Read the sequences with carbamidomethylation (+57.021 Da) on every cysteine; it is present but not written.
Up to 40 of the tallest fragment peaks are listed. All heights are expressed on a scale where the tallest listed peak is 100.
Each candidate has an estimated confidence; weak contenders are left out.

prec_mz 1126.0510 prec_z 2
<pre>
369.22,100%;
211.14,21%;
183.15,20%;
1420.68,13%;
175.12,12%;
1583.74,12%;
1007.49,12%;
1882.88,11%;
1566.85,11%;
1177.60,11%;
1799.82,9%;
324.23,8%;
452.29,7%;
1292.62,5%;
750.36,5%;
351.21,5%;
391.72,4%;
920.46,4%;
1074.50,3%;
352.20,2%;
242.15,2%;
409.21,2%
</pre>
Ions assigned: 369.22 [y3], 211.14 [b2], 183.15 [a2], 1420.68 [y14], 175.12 [y1], 1583.74 [y15], 1007.49 [y9], 1882.88 [b18], 1177.60 [y11], 1799.82 [y17], 324.23 [b3], 452.29 [b4], 1292.62 [y12], 750.36 [y6], 351.21 [y3-H2O], 920.46 [y8], 1074.50 [b10], 352.20 [y3-NH3], 242.15 [internal IQ]
Leading candidate: PIIQSEYGADAVSGLHEDPPR, 99%
Formula: C98H151N27O34 | Calculated mass: 2250.0917 Da | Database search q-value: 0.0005 | Protein match: Beta-glucuronidase (Gusb, P06760) | Species: Rattus norvegicus

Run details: The sample under study is from Rattus norvegicus. Conditions of this sample: method: nanoLC-MS/MS, data-dependent acquisition, label-free. Digest: trypsin.